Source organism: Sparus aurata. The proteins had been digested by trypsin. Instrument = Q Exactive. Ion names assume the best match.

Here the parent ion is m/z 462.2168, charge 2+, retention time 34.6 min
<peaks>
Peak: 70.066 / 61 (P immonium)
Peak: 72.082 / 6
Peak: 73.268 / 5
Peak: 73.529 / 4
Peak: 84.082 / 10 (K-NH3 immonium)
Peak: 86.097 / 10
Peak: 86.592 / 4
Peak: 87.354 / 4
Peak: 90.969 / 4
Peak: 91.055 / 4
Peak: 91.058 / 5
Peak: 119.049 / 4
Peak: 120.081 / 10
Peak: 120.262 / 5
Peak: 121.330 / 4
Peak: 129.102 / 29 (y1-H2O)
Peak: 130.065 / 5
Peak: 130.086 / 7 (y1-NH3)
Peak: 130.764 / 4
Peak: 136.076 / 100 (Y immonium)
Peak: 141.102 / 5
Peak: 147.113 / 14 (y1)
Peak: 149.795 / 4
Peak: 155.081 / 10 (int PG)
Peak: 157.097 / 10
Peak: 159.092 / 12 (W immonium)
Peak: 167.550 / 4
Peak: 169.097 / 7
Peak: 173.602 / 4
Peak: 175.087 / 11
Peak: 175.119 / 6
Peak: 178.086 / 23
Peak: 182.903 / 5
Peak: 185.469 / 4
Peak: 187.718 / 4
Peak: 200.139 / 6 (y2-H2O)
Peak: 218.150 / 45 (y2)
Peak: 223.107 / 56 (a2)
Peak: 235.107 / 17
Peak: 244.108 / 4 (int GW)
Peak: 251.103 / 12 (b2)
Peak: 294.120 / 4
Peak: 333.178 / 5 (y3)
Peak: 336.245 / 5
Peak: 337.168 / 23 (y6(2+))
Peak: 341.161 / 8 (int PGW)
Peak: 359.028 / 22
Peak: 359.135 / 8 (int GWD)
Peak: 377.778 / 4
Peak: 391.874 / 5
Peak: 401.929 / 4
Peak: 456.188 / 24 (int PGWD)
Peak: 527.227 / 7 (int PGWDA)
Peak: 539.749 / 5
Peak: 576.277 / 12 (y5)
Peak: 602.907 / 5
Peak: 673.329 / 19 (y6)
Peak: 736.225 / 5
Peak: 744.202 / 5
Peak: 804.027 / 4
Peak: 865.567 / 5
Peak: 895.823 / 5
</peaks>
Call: YSPGWDAK - very high
Mods: none; Calculated monoisotopic mass: 922.4185 Da; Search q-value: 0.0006; Taxon: Sparus aurata; Residues the ladder does not order: Y1-S2, G4-W5